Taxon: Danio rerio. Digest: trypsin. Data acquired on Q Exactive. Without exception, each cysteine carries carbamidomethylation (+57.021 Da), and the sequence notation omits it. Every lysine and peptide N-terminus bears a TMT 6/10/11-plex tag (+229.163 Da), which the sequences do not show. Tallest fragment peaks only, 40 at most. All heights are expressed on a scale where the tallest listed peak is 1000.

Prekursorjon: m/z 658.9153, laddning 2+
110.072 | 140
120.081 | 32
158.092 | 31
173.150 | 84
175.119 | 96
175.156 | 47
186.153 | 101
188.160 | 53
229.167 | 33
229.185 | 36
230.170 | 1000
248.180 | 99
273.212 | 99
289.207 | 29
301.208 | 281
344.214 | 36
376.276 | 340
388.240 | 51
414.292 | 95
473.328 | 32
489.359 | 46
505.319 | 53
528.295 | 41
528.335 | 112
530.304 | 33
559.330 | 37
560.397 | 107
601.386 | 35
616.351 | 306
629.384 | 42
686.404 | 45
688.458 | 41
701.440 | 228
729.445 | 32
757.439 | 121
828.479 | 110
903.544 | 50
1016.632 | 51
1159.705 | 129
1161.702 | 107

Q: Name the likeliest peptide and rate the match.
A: ALNTGAALK
How sure: 0.99

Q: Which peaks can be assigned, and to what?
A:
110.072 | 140 ?
120.081 | 32 ?
158.092 | 31 ?
173.150 | 84 ?
175.119 | 96 ?
175.156 | 47 ?
186.153 | 101 ?
188.160 | 53 ?
229.167 | 33 ?
229.185 | 36 ?
230.170 | 1000 cleaved tag
248.180 | 99 ?
273.212 | 99 a1
289.207 | 29 ?
301.208 | 281 b1
344.214 | 36 ?
376.276 | 340 y1
388.240 | 51 ?
414.292 | 95 b2
473.328 | 32 ?
489.359 | 46 y2
505.319 | 53 ?
528.295 | 41 ?
528.335 | 112 b3
530.304 | 33 ?
559.330 | 37 ?
560.397 | 107 y3
601.386 | 35 a4
616.351 | 306 ?
629.384 | 42 b4
686.404 | 45 b5
688.458 | 41 y5
701.440 | 228 ?
729.445 | 32 a6
757.439 | 121 b6
828.479 | 110 b7
903.544 | 50 y7
1016.632 | 51 y8
1159.705 | 129 ?
1161.702 | 107 ?